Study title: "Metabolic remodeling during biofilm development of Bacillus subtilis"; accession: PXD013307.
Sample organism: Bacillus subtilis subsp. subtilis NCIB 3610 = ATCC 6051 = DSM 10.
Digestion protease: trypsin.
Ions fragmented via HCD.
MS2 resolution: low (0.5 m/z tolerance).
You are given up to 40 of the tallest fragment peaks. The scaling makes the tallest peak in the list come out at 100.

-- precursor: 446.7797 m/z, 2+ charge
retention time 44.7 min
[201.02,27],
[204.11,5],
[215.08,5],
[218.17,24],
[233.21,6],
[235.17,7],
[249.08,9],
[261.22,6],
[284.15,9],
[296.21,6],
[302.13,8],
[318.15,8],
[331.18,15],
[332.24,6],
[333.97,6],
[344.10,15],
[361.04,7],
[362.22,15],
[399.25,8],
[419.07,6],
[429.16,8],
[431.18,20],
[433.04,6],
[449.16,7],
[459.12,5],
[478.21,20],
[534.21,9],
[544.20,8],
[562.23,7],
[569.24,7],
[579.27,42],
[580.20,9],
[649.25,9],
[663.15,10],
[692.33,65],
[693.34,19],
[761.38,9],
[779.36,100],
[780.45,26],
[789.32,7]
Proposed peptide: LSLTFIAK
P(correct): 0.99
Modified residues: none; Chemical formula: C43H73N9O11; Calculated mass: 891.5430 Da; Error: +2.1 ppm; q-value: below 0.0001; Residues whose order the peaks leave open: A7-K8
Matched peaks:
| m/z | ion |
|---|---|
| 779.36 | y7+ |
| 692.33 | y6+ |
| 579.27 | y5+ |
| 201.02 | b2+ |
| 780.45 | y7+ M+1 |
| 218.17 | y2+ |
| 478.21 | y4+ |
| 693.34 | y6+ M+1 |
| 331.18 | y3+ |
| 534.21 | a5+ |
| 580.20 | y5+ M+1 |
| 761.38 | y7-H2O+ |
| 544.20 | b5-H2O+ |
| 296.21 | b3-H2O+ |